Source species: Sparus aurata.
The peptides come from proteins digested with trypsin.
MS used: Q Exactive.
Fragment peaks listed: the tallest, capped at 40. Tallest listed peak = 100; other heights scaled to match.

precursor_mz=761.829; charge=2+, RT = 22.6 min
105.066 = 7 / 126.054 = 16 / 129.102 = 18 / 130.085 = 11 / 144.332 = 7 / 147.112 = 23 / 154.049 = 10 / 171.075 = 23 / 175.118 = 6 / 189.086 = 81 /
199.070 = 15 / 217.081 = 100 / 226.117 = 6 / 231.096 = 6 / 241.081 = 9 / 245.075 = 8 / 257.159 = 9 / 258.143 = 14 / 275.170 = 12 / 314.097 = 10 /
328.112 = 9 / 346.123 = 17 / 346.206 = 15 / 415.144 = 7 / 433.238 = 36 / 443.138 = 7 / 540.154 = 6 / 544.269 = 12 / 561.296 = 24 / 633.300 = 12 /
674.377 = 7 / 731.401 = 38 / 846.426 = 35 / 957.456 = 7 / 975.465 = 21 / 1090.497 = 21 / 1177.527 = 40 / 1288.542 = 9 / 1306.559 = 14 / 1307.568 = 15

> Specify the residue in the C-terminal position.
Lysine, symbol K.

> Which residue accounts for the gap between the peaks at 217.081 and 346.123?
The interval measures 129.042 and matches glutamate (E), residue mass 129.043.

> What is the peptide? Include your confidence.
SEESDEDGLQSAQK
Reliability: 0.99
Competing matches: n/a

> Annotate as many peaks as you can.
y1 (147.11), y2 (275.17), y3 (346.21), y4 (433.24), y5 (561.30), y6 (674.38), y7 (731.40), y8 (846.43), y9 (975.47), y10 (1090.50), y11 (1177.53), y12 (1306.56), b2 (217.08), b3 (346.12), y1-H2O (129.10), y1-NH3 (130.09), y2-H2O (257.16), y2-NH3 (258.14), y5-NH3 (544.27), y9-H2O (957.46), b2-H2O (199.07), b3-H2O (328.11), b4-H2O (415.14), a2 (189.09), internal DE (245.08), y12 iso1 (1307.57)

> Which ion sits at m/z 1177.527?
The peak at m/z 1177.527 is assigned to y11, which represents the last 11 residues (SDEDGLQSAQK), charge 1+.

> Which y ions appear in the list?
y1, y2, y3, y4, y5, y6, y7, y8, y9, y10, y11 and y12.

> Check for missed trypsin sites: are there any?
Missed sites: 0.

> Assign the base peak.
Ion b2 is the peak at m/z 217.081: the first 2 residues (SE), charge 1+.